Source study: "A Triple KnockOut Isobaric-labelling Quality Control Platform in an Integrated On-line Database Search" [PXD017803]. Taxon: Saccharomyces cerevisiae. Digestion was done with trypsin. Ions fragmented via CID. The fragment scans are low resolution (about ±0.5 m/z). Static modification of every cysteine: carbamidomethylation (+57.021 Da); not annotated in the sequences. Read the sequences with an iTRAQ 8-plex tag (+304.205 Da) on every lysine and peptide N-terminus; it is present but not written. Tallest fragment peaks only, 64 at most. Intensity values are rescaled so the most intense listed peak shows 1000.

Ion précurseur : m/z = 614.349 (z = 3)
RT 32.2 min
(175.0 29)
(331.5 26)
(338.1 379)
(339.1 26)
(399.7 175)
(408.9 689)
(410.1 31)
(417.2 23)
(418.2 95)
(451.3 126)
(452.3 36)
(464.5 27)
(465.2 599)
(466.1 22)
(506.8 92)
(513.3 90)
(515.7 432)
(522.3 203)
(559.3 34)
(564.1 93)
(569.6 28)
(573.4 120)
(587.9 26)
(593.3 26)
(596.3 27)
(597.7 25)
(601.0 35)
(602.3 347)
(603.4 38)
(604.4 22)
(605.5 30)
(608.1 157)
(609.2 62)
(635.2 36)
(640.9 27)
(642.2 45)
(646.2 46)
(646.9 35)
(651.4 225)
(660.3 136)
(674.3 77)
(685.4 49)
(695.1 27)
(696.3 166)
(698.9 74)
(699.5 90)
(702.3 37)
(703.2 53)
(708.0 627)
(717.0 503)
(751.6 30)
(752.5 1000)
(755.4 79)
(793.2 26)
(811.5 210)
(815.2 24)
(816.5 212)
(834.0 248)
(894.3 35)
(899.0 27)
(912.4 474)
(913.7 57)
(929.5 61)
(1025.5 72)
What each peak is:
* 175.0 = y1
* 338.1 = y2
* 408.9 = b5++
* 418.2 = b1
* 506.8 = b7-H2O++
* 513.3 = y9++
* 515.7 = b7++
* 522.3 = y4
* 573.4 = b8++
* 602.3 = b3
* 603.4 = b3 13C
* 651.4 = b10-H2O++
* 660.3 = b10++
* 685.4 = b4-H2O
* 696.3 = y6
* 708.0 = b11-H2O++
* 717.0 = b11++
* 752.5 = b12++
* 811.5 = y7
* 816.5 = b5
* 834.0 = b13++
* 912.4 = y8
* 929.5 = b6
* 1025.5 = y9
Peptide candidates:
1. IPSTLITDSSIAYR: very high, 99%
Chemical formula: C75[13C]7H137N20[15N]O26
Bond coverage: 10 of 13
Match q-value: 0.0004
From protein: Methylthioribose-1-phosphate isomerase (MRI1, Q06489)
Residues: 251-264
Taxon: Saccharomyces cerevisiae
Stretches of unproven order: P2-S3, T4-L5